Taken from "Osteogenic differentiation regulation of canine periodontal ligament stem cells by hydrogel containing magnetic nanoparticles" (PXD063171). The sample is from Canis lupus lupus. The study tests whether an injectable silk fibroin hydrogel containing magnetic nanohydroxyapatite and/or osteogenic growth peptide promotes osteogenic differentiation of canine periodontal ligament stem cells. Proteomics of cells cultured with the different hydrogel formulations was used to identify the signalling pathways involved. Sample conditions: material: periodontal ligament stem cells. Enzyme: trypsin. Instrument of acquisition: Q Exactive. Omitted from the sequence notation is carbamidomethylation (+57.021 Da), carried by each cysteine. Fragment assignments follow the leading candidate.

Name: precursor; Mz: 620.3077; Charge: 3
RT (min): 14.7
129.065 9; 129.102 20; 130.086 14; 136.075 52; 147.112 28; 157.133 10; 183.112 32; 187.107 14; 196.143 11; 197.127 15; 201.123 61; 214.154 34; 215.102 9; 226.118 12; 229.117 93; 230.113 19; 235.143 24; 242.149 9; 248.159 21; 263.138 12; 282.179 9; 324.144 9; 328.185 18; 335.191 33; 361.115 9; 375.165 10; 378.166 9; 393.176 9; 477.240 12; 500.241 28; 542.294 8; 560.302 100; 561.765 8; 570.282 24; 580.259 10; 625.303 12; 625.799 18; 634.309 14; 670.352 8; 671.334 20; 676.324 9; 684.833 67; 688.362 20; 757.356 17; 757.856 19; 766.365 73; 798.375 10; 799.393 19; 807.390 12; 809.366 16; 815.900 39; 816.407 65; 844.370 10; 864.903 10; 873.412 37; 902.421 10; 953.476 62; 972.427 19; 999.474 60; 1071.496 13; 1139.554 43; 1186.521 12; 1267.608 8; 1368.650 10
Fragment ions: 147.11 (y1) | 248.16 (y2) | 335.19 (y3) | 560.30 (y5) | 688.36 (y6) | 953.48 (y8) | 477.24 (y8++) | 1139.55 (y9) | 570.28 (y9++) | 1267.61 (y10) | 634.31 (y10++) | 1368.65 (y11) | 684.83 (y11++) | 766.37 (y12++) | 815.90 (y13++) | 873.41 (y14++) | 229.12 (b2) | 328.19 (b3) | 129.10 (y1-H2O) | 130.09 (y1-NH3) | 542.29 (y5-H2O) | 670.35 (y6-H2O) | 671.33 (y6-NH3) | 799.39 (y7-NH3) | 561.77 (y9-NH3++) | 625.30 (y10-H2O++) | 625.80 (y10-NH3++) | 676.32 (y11-NH3++) | 757.36 (y12-H2O++) | 757.86 (y12-NH3++) | 807.39 (y13-NH3++) | 864.90 (y14-NH3++) | 201.12 (a2) | 187.11 (int DV-CO) | 215.10 (int DV) | 226.12 (int QP) | 230.11 (int TQ) | 235.14 (int VY-CO) | 263.14 (int VY) | 324.14 (int WH) | 375.17 (int YTQ-H2O) | 378.17 (int DVY) | 393.18 (int YTQ) | 580.26 (int QWHQ) | 136.08 (immonium Y) | 816.41 (y13++ M+1)
Interpretation: LDVYTQWHQQPQSTK
Match probability: 99%
Modified residues: none | Monoisotopic mass: 1857.9010 Da | Mass error: +0.2 ppm | Intensity explained: 79% | Bonds covered: 12 of 14 | Precursor neutral mass: 1857.901 Da | Stretches of unproven order: H8-Q9, P11-Q12